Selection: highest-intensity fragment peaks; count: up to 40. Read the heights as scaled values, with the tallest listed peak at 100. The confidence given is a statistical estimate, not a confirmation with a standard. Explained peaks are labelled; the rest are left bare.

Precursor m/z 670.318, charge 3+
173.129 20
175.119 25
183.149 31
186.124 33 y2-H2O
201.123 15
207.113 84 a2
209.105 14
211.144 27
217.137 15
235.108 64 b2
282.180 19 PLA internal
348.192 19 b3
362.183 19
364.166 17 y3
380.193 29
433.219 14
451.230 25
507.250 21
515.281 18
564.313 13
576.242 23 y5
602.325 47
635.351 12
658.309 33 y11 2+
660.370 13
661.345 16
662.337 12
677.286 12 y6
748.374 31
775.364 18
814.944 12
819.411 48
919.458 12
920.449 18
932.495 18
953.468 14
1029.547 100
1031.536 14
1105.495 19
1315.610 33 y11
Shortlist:
1. AYLMSQPLAYH[Carbamidomethyl]TPDC[Carbamidomethyl]GK, probability 0.35
Neutral mass: 2007.932 Da

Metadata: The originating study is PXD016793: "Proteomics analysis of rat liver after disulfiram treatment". The sample was prepared from Rattus norvegicus. Experimental condition: strain: Sprague-Dawley; material: liver; treatment: disulfiram; dose: 100 mg/kg body weight; medium: standard diet; time: 12 weeks. The proteins were cleaved with trypsin. Measured on Q Exactive (HCD).